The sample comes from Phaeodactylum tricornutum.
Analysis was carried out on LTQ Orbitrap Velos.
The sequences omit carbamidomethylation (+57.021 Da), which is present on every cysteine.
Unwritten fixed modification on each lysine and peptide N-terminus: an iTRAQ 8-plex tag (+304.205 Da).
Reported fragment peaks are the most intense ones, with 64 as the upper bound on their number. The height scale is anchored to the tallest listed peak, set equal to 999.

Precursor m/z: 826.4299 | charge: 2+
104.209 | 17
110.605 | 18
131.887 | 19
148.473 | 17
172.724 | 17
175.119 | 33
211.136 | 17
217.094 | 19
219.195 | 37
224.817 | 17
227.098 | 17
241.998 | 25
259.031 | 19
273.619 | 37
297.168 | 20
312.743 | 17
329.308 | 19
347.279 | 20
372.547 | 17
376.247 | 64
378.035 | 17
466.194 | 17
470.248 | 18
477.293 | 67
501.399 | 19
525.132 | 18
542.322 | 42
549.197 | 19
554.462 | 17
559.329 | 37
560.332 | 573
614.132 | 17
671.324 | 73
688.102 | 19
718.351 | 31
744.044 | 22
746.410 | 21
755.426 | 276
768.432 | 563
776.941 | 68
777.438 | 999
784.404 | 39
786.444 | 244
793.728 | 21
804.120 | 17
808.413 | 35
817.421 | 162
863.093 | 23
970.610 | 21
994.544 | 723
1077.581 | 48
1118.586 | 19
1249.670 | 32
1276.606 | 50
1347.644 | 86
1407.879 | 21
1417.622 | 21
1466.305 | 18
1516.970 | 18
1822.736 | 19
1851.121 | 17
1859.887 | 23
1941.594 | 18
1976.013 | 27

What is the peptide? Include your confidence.
ATT[Phospho]PIISNASHR
Estimated probability: 99%

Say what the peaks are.
175.119 y1, 376.247 b1, 470.248 y4, 477.293 b2, 560.332 b3-H3PO4, 671.324 y6, 777.438 precursor-H3PO4++, 784.404 y7, 817.421 precursor-H2O++, 994.544 y9, 1077.581 y10-H3PO4, 1276.606 y11

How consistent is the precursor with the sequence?
The mass error is +3.3 ppm, as the calculated m/z is 826.4271.

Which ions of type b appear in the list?
b1 and b2.

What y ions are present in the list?
y1, y4, y6, y7, y9 and y11.

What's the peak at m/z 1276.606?
mz=1276.606; ion=y11; description=the last 11 residues (TTPIISNASHR), charge 1+